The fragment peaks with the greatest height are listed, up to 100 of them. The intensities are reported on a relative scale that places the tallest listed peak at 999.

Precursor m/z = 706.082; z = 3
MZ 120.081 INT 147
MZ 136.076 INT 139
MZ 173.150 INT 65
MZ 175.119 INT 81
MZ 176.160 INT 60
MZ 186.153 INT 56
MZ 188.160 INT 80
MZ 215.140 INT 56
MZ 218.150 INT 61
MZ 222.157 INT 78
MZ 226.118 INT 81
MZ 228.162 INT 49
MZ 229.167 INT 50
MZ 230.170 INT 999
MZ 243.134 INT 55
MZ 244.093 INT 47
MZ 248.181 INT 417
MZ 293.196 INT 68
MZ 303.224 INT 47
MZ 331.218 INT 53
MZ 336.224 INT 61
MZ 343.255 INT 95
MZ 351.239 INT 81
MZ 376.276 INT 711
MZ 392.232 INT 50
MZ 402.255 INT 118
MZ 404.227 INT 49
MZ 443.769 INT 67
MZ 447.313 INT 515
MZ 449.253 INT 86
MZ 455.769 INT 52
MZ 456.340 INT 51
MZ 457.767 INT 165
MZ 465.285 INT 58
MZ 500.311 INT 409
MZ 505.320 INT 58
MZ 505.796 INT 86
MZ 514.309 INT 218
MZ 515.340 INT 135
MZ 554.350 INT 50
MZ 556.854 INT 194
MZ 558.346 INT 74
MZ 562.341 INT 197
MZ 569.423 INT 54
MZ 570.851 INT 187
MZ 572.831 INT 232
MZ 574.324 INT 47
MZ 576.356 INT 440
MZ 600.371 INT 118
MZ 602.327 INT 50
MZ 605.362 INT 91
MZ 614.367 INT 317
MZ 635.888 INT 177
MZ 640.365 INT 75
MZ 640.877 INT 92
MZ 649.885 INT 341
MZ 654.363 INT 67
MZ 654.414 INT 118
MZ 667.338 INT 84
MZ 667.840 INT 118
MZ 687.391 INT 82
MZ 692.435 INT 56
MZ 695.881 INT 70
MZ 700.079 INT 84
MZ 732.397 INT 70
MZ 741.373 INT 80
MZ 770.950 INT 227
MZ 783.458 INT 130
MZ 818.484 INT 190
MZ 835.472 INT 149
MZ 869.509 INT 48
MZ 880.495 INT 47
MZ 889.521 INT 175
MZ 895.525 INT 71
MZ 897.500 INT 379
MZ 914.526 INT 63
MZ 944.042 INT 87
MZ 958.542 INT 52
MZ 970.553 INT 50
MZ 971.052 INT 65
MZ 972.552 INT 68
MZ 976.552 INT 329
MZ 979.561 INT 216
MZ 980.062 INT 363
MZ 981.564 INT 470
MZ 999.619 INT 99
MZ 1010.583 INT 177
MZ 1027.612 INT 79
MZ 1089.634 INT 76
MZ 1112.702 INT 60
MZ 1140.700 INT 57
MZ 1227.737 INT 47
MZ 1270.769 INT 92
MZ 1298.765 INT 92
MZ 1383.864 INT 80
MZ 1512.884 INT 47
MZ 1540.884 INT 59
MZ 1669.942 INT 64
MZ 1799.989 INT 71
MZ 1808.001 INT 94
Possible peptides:
1. [TMT6plex]-TAIRENLISALEEAK[TMT6plex] 99%
Modifications: a TMT 6/10/11-plex tag on the N-terminus and a TMT 6/10/11-plex tag on K15; Elemental formula: C87[13C]8H164N22[15N]2O29; Matched intensity: 59%; Backbone bonds with an ion: 12 of 14; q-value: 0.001; Protein match: Trifunctional purine biosynthetic protein adenosine-3 (GART, P22102); Residues: 390-404; Organism: Homo sapiens; Specificity: one end was not made by the enzyme; Order taken from the database: E5-N6, L11-E12
Fragment assignments: y1 (376.276); y2 (447.313); y3 (576.356); y5 (818.484); y6 (889.521); y7 (976.552); y8 (1089.634); b1 (331.218); b2 (402.255); b3 (515.340); b4 2+ (336.224); b6 (914.526); b6 2+ (457.767); b7 (1027.612); b7 2+ (514.309); b8 (1140.700); b8 2+ (570.851); b9 (1227.737); b9 2+ (614.367); b10 (1298.765); b10 2+ (649.885); b12 (1540.884); b12 2+ (770.950); b13 (1669.942); b13 2+ (835.472); y3-H2O (558.346); y4-H2O (687.391); y7-H2O (958.542); b4-NH3 (654.414); b5-NH3 (783.458); b5-NH3 2+ (392.232); b6-NH3 (897.500); b6-NH3 2+ (449.253); b7-NH3 (1010.583); b7-NH3 2+ (505.796); b8-NH3 2+ (562.341); b9-H2O 2+ (605.362); b10-H2O 2+ (640.877); a1 (303.224); a7 (999.619); a8 (1112.702); a10 (1270.769); precursor-H2O 3+ (700.079); internal LE-CO (215.140); internal LE (243.134); internal EN (244.093); whole tag (230.170)

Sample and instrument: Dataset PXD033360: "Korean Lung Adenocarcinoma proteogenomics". Sample from Homo sapiens. Conditions of this sample: material: lung tissue; clinical group: never-smoker lung adenocarcinoma without EGFR or ALK alteration; extract: tryptic peptides, high-pH reversed-phase fraction, global proteome; fraction: 23. Digestion was done with trypsin. Instrument: Q Exactive, HCD.